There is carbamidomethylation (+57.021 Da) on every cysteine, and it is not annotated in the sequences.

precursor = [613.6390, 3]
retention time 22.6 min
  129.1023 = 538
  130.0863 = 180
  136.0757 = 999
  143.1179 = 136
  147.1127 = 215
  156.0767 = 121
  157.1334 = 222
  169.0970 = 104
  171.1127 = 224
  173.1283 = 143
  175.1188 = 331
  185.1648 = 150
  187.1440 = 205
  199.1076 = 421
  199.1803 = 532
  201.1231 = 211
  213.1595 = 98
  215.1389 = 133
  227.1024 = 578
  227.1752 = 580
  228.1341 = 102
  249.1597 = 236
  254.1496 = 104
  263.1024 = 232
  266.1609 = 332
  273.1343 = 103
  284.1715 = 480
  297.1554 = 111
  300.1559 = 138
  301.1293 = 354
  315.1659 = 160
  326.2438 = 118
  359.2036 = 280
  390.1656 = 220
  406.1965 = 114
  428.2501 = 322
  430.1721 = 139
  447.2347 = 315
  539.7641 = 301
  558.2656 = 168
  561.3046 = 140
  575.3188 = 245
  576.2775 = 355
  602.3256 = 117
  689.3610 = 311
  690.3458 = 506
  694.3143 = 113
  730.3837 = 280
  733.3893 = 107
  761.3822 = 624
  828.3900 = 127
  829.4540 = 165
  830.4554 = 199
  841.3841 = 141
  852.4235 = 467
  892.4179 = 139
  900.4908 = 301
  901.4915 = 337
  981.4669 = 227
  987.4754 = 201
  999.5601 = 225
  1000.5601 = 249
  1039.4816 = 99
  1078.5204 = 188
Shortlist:
1. KADIFDAPEYIEYHK 0.99
Elemental formula: C86H123N19O26; Theoretical neutral mass: 1837.8887 Da; Mass error: +3.5 ppm; Matched intensity: 49%; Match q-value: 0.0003; Precursor neutral mass: 1837.895 Da; Order not fixed by the main ion series: K1-D3
Ion assignments: 129.1023 y(1)-H2O; 130.0863 y(1)-NH3; 136.0757 immonium Y; 147.1127 y(1); 266.1609 y(2)-H2O; 284.1715 y(2); 297.1554 b(3)-H2O; 300.1559 internal-ADI; 315.1659 b(3); 390.1656 internal-PEY; 406.1965 internal-EYI; 428.2501 b(4); 430.1721 internal-EYH; 447.2347 y(3); 539.7641 y(8)^2; 558.2656 y(4)-H2O; 575.3188 b(5); 576.2775 y(4); 689.3610 y(5); 690.3458 b(6); 733.3893 a(7); 761.3822 b(7); 852.4235 y(6); 981.4669 y(7); 987.4754 b(9); 1078.5204 y(8)

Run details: Proteolysis: trypsin. Note that the data were acquired on Q Exactive with HCD fragmentation.